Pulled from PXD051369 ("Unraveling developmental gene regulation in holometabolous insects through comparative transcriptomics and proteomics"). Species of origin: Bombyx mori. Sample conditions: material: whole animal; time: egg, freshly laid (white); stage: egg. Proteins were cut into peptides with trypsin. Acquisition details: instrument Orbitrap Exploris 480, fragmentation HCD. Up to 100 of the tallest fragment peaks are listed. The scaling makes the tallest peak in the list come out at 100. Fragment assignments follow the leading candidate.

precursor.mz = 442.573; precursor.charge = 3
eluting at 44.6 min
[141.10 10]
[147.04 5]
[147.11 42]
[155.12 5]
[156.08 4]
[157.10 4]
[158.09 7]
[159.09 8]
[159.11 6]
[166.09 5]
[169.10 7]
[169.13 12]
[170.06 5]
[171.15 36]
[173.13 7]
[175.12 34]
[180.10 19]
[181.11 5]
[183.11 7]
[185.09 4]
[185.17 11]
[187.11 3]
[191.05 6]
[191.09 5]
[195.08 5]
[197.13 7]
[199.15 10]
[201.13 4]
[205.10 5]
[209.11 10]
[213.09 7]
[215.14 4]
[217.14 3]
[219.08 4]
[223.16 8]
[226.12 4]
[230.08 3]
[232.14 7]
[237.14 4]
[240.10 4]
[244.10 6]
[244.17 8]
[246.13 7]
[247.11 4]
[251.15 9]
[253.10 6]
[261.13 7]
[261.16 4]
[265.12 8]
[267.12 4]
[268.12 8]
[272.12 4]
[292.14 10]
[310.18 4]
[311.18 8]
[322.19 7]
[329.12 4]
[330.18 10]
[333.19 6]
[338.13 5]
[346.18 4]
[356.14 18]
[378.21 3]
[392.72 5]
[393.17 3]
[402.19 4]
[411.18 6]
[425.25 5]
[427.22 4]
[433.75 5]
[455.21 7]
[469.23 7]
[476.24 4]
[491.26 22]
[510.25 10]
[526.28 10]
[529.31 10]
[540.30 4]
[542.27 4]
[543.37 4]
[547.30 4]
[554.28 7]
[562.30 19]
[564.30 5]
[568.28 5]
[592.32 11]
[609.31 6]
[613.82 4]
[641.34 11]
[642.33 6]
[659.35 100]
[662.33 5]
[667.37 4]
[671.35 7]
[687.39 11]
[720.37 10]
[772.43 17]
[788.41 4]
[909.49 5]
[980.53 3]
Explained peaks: y1 = 175.12; y3 = 333.19; y5 = 491.26; y6 = 562.30; y7 = 659.35; y7^2 = 330.18; y8 = 772.43; y9 = 909.49; y10 = 980.53; y12^2 = 613.82; b2 = 199.15; b3 = 346.18; b5 = 554.28; b6 = 667.37; y1-17 = 158.09; y7-18 = 641.34; y7-17 = 642.33; y8-17^2 = 378.21; a2 = 171.15; a5 = 526.28; int PAG = 226.12; int AHL = 322.19; int M[+15.9949]AH = 356.14; int VM[+15.9949]AH = 455.21; int M[+15.9949]AHL = 469.23
Interpretation: VVM[+15.9949]AHLPAGTSAR (prob. 0.99)
Modified residues: oxidation on M3; Explained intensity: 42%; Bond coverage: 10 of 12; Source protein: Egg-specific protein (693022, Q17219); Residues: 437-449; Protein's organism: Bombyx mori; Residues the ladder does not order: G9-T10, S11-A12